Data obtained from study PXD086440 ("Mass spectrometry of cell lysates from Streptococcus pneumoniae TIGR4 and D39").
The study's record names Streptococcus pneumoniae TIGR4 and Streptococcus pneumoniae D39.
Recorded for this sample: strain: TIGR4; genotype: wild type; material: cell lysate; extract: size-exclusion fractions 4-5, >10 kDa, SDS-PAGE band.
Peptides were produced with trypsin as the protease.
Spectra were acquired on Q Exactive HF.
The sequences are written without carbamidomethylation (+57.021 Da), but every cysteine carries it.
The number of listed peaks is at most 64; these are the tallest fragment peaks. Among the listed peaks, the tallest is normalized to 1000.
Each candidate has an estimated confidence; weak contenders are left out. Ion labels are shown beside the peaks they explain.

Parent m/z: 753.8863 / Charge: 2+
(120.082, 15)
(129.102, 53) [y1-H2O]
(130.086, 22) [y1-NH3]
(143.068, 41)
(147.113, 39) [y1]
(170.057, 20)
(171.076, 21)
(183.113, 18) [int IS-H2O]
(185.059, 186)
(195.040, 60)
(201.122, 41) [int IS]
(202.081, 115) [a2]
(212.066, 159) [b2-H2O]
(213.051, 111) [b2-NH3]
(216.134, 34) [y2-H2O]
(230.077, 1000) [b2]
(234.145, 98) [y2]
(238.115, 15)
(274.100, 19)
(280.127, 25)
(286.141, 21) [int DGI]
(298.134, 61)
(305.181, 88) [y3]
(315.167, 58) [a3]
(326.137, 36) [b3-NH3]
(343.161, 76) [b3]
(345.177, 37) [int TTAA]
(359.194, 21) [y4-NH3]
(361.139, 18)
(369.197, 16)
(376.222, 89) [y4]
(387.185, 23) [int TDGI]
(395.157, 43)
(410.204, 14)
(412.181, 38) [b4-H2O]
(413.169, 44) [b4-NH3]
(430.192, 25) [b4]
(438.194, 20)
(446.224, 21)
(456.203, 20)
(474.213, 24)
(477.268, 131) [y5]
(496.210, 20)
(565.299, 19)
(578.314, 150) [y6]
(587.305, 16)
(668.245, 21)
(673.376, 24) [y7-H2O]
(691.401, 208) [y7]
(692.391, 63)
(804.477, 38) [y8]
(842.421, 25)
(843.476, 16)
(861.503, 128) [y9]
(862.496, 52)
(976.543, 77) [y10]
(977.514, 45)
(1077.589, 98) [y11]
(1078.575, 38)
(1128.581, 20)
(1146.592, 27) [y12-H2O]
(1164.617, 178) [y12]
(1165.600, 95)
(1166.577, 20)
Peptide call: DNISTDGILTTAASK [firm, 99%]
Modifications: none | Precursor mass error: +0.5 ppm | Share of listed intensity explained: 75% | Bonds covered: 13 of 14 | Protein: Glutamyl-tRNA(Gln) amidotransferase subunit A (gatA, Q04M41) | Residues: 78-92 | Neutral mass: 1505.758 Da | Residues the ladder does not order: D1-N2